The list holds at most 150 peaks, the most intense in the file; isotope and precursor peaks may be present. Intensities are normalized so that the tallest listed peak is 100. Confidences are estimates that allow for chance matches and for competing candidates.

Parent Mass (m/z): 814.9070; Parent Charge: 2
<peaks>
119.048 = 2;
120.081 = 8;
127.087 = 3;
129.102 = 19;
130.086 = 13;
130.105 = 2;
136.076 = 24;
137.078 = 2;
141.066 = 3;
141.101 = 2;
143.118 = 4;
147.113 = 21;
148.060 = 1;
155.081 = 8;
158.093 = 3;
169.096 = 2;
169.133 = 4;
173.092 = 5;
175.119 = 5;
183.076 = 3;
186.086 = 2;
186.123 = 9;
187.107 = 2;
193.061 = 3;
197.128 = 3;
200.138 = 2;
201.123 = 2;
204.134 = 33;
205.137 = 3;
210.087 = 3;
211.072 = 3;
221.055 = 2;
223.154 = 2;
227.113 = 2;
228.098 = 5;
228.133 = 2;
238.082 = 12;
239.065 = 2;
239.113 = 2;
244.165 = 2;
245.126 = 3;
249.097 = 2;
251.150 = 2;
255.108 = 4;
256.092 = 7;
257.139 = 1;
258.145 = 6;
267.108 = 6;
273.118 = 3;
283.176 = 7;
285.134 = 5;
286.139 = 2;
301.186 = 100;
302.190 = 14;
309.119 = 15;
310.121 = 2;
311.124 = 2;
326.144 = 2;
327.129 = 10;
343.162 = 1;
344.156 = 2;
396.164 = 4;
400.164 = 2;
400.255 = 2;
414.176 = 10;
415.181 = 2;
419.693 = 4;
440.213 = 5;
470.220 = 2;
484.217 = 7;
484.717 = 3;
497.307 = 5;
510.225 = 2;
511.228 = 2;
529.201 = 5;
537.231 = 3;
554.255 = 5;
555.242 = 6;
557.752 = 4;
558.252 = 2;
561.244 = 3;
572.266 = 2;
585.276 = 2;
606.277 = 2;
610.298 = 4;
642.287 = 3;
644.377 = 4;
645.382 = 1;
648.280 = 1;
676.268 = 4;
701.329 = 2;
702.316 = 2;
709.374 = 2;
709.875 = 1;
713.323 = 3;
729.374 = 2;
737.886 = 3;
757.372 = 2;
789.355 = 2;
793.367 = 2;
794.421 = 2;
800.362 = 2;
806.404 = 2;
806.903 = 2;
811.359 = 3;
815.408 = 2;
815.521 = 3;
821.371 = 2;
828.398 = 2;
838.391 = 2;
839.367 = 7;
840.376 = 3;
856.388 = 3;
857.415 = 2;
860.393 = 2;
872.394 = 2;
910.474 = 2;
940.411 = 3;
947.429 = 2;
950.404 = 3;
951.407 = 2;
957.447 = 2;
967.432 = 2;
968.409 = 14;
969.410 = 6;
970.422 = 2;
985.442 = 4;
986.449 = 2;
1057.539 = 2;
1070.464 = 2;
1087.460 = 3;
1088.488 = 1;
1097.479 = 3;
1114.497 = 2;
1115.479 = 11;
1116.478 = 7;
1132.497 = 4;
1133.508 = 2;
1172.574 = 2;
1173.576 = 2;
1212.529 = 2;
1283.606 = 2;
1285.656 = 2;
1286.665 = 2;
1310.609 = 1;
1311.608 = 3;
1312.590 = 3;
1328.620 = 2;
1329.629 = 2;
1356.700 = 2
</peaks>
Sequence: [Carbamidomethyl]-QSALDFHEFPVPGK (toss-up, 60%)
Neutral mass: 1627.799 Da
Explained peaks: y3 = 301.186, y2 = 204.134, y1 = 147.113, y1-18 = 129.102, b8-17 = 968.409, y3 M+1 = 302.190, y1-17 = 130.086, b9-17 = 1115.479, b3-17 = 327.129, internal-FHE = 414.176, y2-18 = 186.123, imm. F = 120.081, internal-PG = 155.081, b2-17 = 256.092, b7-17 = 839.367, b9-17 M+1 = 1116.478, b8-18^2 = 484.217, y3-18 = 283.176, b8-17 M+1 = 969.410, b5-17 = 555.242, internal-HE = 267.108, b4-17 = 440.213, b5-18 = 554.255, internal-DFHE = 529.201, y5 = 497.307, internal-FH = 285.134, b7-18^2 = 419.693, b2-18 = 255.108, b9-18^2 = 557.752, internal-PV-28 = 169.133, y6 = 644.377, b9 = 1132.497, b8 = 985.442, internal-FHE-18 = 396.164, b7-17 M+1 = 840.376, b11-17 = 1311.608, b8-18^2 M+1 = 484.717, internal-PG-28 = 127.087, a1 = 158.093, b2 = 273.118, b7 = 856.388, internal-FHEF = 561.244, internal-PV = 197.128, y2 M+1 = 205.137, a2 = 245.126, b3 = 344.156, y8 = 910.474, b3-18 = 326.144, internal-DFH = 400.164, y9 = 1057.539, b9-18^2 M+1 = 558.252, b1 = 186.086, b8 M+1 = 986.449, b10-17 = 1212.529, y11 = 1285.656, y4 = 400.255, y10 = 1172.574, internal-FHE M+1 = 415.181, b9 M+1 = 1133.508, b6-18 = 701.329, b11 M+1 = 1329.629, y10 M+1 = 1173.576, b10-18^2 = 606.277, b8-18 = 967.432, b6-17 = 702.316, a8 = 957.447, y12 = 1356.700, b5 = 572.266, b7-18 = 838.391, b9-18 = 1114.497, y2-17 = 187.107, b11 = 1328.620, internal-HEFP = 511.228, y1-18 M+1 = 130.105, y11 M+1 = 1286.665, internal-HE-28 = 239.113, internal-HE-18 = 249.097, a7 = 828.398, internal-FH-28 = 257.139, y6 M+1 = 645.382, b11-18 = 1310.609

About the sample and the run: Sample source (organism): Escherichia coli. The proteins were cleaved with trypsin. Spectra from Q Exactive, fragmentation method HCD.